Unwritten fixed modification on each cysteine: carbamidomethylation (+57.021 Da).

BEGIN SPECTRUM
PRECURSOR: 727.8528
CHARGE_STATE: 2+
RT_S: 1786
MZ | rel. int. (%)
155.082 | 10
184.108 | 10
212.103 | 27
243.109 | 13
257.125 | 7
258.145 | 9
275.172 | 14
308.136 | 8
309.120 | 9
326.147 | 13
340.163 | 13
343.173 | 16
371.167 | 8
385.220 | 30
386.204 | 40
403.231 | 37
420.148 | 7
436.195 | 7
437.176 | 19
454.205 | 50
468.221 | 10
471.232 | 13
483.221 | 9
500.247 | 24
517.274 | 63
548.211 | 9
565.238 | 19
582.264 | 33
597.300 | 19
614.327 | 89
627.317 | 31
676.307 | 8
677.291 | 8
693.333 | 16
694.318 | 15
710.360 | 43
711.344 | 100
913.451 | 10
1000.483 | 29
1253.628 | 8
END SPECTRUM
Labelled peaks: 913.451 y8, 1000.483 y9, 1253.628 y12, 627.317 y12(2+)
Best candidate: SNPGVSGNETLHSR (confidence 0.60)

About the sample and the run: The biological material was derived from Bombyx mori. Sample details: material: whole animal; time: pupa, day 3 post-pupation; stage: pupa. Proteins were digested with trypsin. These are HCD spectra acquired on Orbitrap Exploris 480.